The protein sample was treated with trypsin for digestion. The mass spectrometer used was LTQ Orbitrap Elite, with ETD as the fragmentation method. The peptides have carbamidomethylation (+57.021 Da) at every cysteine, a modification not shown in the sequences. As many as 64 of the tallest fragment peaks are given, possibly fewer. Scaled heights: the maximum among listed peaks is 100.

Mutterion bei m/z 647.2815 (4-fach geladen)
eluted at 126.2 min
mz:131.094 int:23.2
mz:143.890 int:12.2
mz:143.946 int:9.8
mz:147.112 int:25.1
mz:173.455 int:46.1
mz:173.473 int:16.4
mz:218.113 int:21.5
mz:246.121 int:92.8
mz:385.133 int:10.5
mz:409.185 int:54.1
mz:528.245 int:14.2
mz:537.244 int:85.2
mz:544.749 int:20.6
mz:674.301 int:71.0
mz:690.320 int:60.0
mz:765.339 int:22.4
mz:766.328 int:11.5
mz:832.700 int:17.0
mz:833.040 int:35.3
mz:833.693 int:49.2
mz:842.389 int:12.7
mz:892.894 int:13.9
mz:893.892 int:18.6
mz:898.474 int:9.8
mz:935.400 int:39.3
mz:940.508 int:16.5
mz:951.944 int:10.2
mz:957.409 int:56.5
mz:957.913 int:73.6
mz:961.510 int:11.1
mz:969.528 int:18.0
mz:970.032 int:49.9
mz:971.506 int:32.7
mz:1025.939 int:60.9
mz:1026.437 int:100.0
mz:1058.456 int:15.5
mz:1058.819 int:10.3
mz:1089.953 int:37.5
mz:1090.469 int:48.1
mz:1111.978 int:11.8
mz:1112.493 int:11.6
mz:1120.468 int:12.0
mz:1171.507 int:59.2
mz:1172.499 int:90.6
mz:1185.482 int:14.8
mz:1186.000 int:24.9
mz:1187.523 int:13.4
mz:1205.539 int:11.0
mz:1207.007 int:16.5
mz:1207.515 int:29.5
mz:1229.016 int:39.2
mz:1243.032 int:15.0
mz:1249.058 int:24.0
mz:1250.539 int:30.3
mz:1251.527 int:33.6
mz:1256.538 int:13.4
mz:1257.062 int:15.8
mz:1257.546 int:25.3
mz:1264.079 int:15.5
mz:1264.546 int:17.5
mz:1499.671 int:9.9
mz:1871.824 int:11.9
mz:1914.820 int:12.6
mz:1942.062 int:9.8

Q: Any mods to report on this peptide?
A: No modifications to list.

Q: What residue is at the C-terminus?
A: K, that is, lysine.

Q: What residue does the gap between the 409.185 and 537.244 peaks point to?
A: They sit 128.059 apart, and that matches glutamine (Q) (residue mass 128.059).

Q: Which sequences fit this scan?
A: AEFYQICEFMYEREHQYDK [very strong, 99%]

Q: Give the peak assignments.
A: 131.09 = z1 | 147.11 = y1 | 218.11 = c2 | 246.12 = z2 | 409.19 = z3 | 528.25 = c4 | 537.24 = z4 | 544.75 = z8^2+ | 674.30 = z5 | 690.32 = y5 | 765.34 = z11^2+ | 833.69 = z18^3+ | 892.89 = c13^2+ | 957.41 = c14^2+ | 957.91 = c14^2+ 13C | 1025.94 = c15^2+ | 1026.44 = c15^2+ 13C | 1058.46 = c8 | 1089.95 = c16^2+ | 1111.98 = z16^2+ | 1171.51 = c17^2+ | 1205.54 = c9 | 1229.02 = c18^2+ | 1251.53 = z9

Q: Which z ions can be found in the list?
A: z1, z2, z3, z4, z5, z8, z9, z11, z16 and z18.

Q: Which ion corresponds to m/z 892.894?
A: m/z 892.894 corresponds to c13^2+, i.e. the first 13 residues (AEFYQICEFMYER), charge 2+.

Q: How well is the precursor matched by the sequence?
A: Referenced to the computed m/z of 647.2821, the error is -0.9 ppm.

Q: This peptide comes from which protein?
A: Vacuolar protein sorting-associated protein 8 homolog (Vps8, Q0P5W1), residues 901 to 919.